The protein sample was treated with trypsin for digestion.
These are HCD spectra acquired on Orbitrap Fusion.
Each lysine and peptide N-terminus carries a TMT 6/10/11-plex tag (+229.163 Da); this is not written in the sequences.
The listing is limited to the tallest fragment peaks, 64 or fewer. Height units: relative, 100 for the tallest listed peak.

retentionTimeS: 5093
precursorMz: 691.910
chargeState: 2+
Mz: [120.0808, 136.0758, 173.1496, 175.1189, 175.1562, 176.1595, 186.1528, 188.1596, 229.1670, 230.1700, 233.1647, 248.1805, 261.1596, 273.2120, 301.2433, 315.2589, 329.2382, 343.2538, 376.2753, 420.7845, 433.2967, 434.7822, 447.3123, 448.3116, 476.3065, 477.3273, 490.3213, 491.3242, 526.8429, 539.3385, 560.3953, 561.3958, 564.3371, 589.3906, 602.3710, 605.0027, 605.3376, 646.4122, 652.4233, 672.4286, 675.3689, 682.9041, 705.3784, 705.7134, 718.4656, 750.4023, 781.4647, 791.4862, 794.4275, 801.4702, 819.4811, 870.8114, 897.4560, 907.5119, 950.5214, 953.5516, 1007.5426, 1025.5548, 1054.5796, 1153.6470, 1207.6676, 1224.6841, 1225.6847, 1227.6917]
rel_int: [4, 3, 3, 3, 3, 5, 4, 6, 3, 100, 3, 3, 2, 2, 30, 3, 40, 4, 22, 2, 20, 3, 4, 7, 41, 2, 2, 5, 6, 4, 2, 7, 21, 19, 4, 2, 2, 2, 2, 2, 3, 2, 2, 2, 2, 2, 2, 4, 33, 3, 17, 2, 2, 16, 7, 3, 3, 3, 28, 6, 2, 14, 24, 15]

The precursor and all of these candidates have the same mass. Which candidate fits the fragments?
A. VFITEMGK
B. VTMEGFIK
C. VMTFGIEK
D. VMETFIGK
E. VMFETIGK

VFITEMGK (A).

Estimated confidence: confident, 99%
What each peak is: whole tag at 230.1700; b2 at 476.3065; b1 at 329.2382; y5 at 794.4275; a1 at 301.2433; y7 at 1054.5796; y1 at 376.2753; y3 at 564.3371; y2 at 433.2967; b3 at 589.3906; b5 at 819.4811; y6 at 907.5119; a2 at 448.3116; a3 at 561.3958; b6 at 950.5214; a5 at 791.4862; immonium F at 120.0808; b7 at 1007.5426; int FI-CO at 233.1647; b5-H2O at 801.4702; y4-H2O at 675.3689; p-H2O^2+ at 682.9041; b4-H2O at 672.4286; int FI at 261.1596